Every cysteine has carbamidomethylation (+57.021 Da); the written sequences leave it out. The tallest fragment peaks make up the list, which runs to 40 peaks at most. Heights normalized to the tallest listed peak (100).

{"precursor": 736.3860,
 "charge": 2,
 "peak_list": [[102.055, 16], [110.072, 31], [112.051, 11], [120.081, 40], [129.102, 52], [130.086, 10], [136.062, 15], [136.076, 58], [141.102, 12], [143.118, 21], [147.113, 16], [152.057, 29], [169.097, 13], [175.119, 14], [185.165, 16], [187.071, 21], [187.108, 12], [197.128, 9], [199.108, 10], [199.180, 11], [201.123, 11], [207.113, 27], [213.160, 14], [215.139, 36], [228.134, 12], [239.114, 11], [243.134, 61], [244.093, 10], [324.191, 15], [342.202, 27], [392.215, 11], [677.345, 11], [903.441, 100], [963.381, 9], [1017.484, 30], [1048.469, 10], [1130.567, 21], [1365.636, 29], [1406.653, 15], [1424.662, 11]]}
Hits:
1) ELVLNPEGEVSSAK (0.99)
Molecular formula: C63H106N16O24; Calculated monoisotopic mass: 1470.7566 Da; Precursor mass error: +0.6 ppm; Matched intensity: 57%; Bond coverage: 7 of 13; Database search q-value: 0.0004; Precursor neutral mass: 1470.757 Da; Order not shown by the fragments: E1-L2, P6-E7, G8-V10, S11-A13
Interpreted peaks: [(903.441, "y9"), (243.134, "b2"), (129.102, "y1-H2O"), (215.139, "a2"), (1017.484, "y10"), (342.202, "b3"), (1130.567, "y11"), (187.071, "internal-EG"), (147.113, "y1"), (185.165, "internal-LV-CO"), (102.055, "a1"), (324.191, "b3-H2O"), (213.160, "internal-LV"), (169.097, "internal-VS-H2O"), (228.134, "internal-LN"), (187.108, "internal-VS"), (392.215, "y4"), (201.123, "y2-NH3"), (677.345, "y7"), (130.086, "y1-NH3")]

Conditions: The sample was taken from Mus musculus. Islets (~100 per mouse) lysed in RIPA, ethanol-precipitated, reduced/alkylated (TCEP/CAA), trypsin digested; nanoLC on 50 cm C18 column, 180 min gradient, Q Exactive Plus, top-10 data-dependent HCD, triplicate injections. Conditions of this sample: strain: NOD; material: pancreatic islets. For digestion, trypsin was used. Fragments with a clear isotope pattern were recalculated as singly charged ions.